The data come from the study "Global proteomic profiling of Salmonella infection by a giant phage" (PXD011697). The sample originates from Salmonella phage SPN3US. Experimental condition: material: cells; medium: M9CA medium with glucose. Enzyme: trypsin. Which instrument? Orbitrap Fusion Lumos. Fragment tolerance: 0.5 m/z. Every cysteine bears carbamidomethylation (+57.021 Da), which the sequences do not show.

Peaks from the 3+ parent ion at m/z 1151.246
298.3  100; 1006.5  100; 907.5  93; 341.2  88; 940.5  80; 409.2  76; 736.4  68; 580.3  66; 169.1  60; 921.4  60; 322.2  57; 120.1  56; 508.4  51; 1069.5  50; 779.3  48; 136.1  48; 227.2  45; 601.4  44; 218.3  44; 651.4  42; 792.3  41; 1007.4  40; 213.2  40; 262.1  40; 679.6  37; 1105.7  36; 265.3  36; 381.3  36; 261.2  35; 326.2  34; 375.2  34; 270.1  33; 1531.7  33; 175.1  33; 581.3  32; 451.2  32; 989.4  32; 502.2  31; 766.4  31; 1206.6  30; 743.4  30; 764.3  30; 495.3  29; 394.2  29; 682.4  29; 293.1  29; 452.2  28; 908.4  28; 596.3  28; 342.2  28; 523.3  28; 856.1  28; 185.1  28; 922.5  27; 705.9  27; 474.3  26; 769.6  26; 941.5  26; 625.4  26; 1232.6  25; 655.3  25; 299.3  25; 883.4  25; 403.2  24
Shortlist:
1) LFPENPSAFVFM[Oxidation]NLPAEPDLTVVQQSLEFR | probable
Modifications: oxidation on M12
Molecular formula: C159H239N37O47S
Backbone bonds with an ion: 13 of 29
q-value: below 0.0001
From protein: Uncharacterized protein (SPN3US_0041, G5DED4)
Location: 183-212
Taxon: Salmonella phage
Labelled peaks: y1 = 175.1 | y2 = 322.2 | y3 = 451.2 | y5 = 651.4 | y5++ = 326.2 | y6 = 779.3 | y7 = 907.5 | y8 = 1006.5 | y9 = 1105.7 | y10 = 1206.6 | y13 = 1531.7 | y13++ = 766.4 | b2 = 261.2 | b5 = 601.4 | b11++ = 625.4 | b11-NH3 = 1232.6 | imm(F) = 120.1 | y7 isotope = 908.4 | y8 isotope = 1007.4